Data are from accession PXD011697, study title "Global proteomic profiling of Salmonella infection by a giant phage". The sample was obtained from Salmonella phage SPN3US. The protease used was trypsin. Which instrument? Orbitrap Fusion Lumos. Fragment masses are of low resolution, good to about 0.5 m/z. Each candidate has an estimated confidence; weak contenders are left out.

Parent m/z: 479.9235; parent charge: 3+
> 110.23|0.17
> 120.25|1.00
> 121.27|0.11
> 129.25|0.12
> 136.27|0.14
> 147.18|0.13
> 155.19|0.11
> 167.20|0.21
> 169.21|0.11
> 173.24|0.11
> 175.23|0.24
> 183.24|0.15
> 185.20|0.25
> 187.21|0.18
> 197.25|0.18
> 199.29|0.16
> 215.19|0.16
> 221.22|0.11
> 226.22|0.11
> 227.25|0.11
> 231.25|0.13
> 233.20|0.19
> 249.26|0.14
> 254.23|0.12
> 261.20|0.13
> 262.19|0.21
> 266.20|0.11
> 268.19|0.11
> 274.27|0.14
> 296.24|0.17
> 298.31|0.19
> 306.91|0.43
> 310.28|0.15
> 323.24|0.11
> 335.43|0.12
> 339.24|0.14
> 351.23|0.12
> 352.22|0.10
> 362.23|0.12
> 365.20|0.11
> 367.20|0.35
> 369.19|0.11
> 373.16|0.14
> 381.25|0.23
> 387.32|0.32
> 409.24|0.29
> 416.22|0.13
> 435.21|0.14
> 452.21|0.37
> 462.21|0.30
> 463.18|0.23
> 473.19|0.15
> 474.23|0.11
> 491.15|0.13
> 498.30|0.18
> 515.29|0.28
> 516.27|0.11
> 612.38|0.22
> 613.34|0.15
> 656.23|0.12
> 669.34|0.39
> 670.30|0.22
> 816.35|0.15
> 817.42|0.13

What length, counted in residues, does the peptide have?
Residues: 12.

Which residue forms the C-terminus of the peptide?
Arginine (R).

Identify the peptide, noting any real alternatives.
EMFTLFGPQLVR (prob. 99%)

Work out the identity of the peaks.
120.25 imm F, 306.91 y5(2+), 669.34 y6, 387.32 y3, 462.21 b8(2+), 515.29 y4, 175.23 y1, 612.38 y5, 670.30 y6+i, 498.30 y4-NH3, 274.27 y2, 491.15 b4-H2O, 335.43 y6(2+), 516.27 y4+i